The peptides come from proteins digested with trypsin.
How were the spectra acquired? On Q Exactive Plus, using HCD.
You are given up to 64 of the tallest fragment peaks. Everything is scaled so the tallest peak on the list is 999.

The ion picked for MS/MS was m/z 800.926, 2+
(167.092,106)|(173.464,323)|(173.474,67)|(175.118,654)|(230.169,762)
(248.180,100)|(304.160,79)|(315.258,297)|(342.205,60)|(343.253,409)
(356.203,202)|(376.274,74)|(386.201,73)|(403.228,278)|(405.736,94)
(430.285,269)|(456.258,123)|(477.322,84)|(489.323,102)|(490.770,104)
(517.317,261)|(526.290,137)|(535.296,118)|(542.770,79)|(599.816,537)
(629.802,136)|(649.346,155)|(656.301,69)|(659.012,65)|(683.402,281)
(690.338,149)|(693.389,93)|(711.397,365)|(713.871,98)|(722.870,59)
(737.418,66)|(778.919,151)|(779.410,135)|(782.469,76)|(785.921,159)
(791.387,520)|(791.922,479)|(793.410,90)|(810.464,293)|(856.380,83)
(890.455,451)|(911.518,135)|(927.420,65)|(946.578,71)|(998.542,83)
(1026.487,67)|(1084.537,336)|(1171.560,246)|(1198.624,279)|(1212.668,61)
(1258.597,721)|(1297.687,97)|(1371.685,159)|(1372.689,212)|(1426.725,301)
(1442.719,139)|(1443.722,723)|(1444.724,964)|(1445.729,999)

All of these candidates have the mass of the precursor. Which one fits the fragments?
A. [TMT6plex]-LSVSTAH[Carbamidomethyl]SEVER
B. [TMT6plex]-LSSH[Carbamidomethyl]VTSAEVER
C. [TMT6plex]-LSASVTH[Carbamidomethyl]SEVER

Result: B, [TMT6plex]-LSSH[Carbamidomethyl]VTSAEVER. Matched fragment ions of the b and y series: 15 for A, 26 for B and 15 for C.

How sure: very likely, 90%
Assigned peaks:
230.169	tag ion
1258.597	y11
175.118	y1
599.816	b9^2
791.387	y7
791.922	precursor-H2O^2
890.455	y8
343.253	b1
711.397	b4
1084.537	y9
1426.725	b11
315.258	a1
810.464	b5
683.402	a4
1198.624	b9
403.228	y3
430.285	b2
517.317	b3
1171.560	y10
649.346	b10^2
690.338	y6
526.290	b8-H2O^2
629.802	y11^2
911.518	b6
456.258	b6^2
535.296	b8^2
490.770	b7-H2O^2
489.323	a3
713.871	b11^2
1297.687	b10
693.389	b4-H2O
998.542	b7
542.770	y9^2
304.160	y2
782.469	a5
386.201	y3-NH3